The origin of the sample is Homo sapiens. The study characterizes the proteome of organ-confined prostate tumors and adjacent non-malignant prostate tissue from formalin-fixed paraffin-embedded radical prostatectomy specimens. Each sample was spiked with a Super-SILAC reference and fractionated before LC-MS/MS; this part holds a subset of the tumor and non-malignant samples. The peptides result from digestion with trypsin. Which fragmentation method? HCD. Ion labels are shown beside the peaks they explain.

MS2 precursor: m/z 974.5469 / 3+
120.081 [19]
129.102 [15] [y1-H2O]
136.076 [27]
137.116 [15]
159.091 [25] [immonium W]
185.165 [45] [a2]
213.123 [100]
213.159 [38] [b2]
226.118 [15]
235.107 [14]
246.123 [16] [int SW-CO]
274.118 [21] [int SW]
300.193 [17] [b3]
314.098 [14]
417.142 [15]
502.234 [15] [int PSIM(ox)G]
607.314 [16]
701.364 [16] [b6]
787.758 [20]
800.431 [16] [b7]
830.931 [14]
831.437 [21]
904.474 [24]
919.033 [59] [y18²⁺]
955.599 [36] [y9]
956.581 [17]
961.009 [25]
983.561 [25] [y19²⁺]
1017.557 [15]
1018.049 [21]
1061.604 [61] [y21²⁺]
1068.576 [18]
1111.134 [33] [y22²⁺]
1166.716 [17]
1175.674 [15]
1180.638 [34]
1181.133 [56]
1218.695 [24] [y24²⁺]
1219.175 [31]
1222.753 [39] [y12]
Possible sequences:
#1 IVSWSQVGVEPSIM(ox)GIGPIPAIKQAVTK (fairly confident)
Chemical formula: C133H221N33O38S | Matched intensity: 47% | Protein's organism: Homo sapiens | Precursor neutral mass: 2920.619 Da